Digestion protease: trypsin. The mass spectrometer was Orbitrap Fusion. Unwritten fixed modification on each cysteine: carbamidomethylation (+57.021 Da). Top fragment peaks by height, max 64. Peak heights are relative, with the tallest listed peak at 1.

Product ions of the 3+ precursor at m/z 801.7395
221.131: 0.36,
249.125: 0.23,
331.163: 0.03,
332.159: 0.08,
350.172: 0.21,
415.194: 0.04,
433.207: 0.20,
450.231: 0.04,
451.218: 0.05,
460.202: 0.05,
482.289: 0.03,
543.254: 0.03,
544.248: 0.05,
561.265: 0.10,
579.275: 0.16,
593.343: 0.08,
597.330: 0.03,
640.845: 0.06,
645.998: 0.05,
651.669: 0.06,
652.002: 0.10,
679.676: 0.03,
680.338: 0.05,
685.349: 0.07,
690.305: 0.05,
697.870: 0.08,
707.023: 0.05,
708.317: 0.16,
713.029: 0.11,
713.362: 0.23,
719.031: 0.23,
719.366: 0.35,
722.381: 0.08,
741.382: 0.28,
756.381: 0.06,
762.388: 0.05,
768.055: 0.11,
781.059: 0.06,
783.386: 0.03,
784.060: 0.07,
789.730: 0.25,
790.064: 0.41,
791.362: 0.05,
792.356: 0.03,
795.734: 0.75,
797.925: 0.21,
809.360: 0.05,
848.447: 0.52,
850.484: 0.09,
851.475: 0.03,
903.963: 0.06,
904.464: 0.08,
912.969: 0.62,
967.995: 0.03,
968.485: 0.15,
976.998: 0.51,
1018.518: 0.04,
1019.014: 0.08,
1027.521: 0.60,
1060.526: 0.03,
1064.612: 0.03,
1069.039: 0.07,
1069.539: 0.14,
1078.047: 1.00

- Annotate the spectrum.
  593.343: y(4)
722.381: y(5)
850.484: y(6)
482.289: y(7)^2
1064.612: y(8)
597.330: y(9)^2
640.845: y(10)^2
697.870: y(11)^2
741.382: y(12)^2
797.925: y(13)^2
848.447: y(14)^2
912.969: y(15)^2
976.998: y(16)^2
1027.521: y(17)^2
685.349: y(17)^3
1078.047: y(18)^2
719.031: y(18)^3
768.055: y(19)^3
249.125: b(2)
350.172: b(3)
451.218: b(4)
579.275: b(5)
708.317: b(6)
809.360: b(7)
903.963: y(15)-H2O^2
904.464: y(15)-NH3^2
967.995: y(16)-H2O^2
968.485: y(16)-NH3^2
1018.518: y(17)-H2O^2
1019.014: y(17)-NH3^2
1069.039: y(18)-H2O^2
1069.539: y(18)-NH3^2
332.159: b(3)-H2O
433.207: b(4)-H2O
561.265: b(5)-H2O
690.305: b(6)-H2O
791.362: b(7)-H2O
221.131: a(2)
795.734: parent-H2O^3
331.163: TTQ internal
460.202: TTQE internal
719.366: y(18)^3 iso1

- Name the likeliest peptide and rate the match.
  #1 TFTTQETLSNSETIKEWFLK (prob. 0.99)